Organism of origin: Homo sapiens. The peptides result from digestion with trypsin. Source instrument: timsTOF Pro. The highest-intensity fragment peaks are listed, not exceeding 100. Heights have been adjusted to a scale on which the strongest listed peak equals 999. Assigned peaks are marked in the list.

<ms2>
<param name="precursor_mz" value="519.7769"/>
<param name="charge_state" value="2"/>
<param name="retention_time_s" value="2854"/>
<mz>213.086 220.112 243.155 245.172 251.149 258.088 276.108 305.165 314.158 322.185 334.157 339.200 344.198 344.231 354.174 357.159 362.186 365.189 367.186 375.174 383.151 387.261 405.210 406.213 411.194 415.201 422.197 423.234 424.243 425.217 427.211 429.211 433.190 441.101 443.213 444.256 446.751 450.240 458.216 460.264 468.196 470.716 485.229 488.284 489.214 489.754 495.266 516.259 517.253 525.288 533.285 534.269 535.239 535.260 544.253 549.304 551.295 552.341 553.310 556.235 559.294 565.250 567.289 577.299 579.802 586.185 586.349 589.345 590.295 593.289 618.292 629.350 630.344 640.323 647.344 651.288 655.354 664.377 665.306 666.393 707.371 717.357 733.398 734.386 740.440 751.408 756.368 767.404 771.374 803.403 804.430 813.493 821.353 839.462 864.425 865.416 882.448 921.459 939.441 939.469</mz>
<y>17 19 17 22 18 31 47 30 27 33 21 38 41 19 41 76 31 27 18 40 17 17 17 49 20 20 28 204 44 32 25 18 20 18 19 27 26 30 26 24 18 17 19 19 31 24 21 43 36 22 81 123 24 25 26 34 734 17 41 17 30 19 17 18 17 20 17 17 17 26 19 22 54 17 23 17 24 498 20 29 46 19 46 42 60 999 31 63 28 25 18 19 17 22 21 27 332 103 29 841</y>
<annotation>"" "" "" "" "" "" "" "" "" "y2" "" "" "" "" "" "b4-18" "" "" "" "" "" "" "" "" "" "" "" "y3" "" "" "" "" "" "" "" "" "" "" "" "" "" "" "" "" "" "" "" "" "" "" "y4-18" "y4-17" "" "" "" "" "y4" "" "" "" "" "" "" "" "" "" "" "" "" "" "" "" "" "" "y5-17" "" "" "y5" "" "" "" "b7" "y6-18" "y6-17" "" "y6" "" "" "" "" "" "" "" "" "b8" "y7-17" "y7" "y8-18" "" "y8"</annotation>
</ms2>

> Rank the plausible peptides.
VGMSIQTFR [very high]

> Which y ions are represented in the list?
y2, y3, y4, y5, y6, y7 and y8.

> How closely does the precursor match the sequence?
The theoretical value, m/z 519.7737, yields a relative error of +6.2 ppm.